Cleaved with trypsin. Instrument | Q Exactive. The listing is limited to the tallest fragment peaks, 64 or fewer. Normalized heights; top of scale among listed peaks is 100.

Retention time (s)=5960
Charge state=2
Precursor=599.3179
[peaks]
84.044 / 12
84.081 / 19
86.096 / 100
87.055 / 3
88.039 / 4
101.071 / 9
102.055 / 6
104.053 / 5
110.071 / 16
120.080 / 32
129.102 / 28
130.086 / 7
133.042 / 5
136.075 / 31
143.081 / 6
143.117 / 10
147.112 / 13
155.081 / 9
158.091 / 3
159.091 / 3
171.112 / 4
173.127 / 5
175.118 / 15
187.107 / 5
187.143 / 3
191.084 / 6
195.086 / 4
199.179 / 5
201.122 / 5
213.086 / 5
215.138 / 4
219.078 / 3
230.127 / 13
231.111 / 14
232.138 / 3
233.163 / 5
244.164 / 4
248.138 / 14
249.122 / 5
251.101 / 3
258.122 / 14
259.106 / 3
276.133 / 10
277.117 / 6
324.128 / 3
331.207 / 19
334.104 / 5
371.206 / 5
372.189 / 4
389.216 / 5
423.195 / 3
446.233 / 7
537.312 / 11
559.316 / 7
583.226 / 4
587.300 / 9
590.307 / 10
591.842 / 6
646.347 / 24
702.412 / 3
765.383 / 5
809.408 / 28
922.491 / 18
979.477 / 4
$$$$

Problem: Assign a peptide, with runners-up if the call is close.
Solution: QFIYSLDVGR
Confidence in the match: 99%
Other candidates: none

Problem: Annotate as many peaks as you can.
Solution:
m/z 84.044: immonium Q-NH3
m/z 86.096: immonium L/I
m/z 88.039: immonium D
m/z 101.071: a(1)
m/z 120.080: immonium F
m/z 136.075: immonium Y
m/z 158.091: y(1)-NH3
m/z 173.127: int. SL-CO
m/z 175.118: y(1)
m/z 201.122: int. SL
m/z 232.138: y(2)
m/z 248.138: a(2)
m/z 251.101: int. YS
m/z 258.122: b(2)-H2O
m/z 259.106: b(2)-NH3
m/z 276.133: b(2)
m/z 331.207: y(3)
m/z 371.206: b(3)-H2O
m/z 372.189: b(3)-NH3
m/z 389.216: b(3)
m/z 446.233: y(4)
m/z 559.316: y(5)
m/z 590.307: precursor-H2O++
m/z 646.347: y(6)
m/z 809.408: y(7)
m/z 922.491: y(8)

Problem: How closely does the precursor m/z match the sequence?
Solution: The error is +1.9 ppm relative to the theoretical m/z of 599.3168.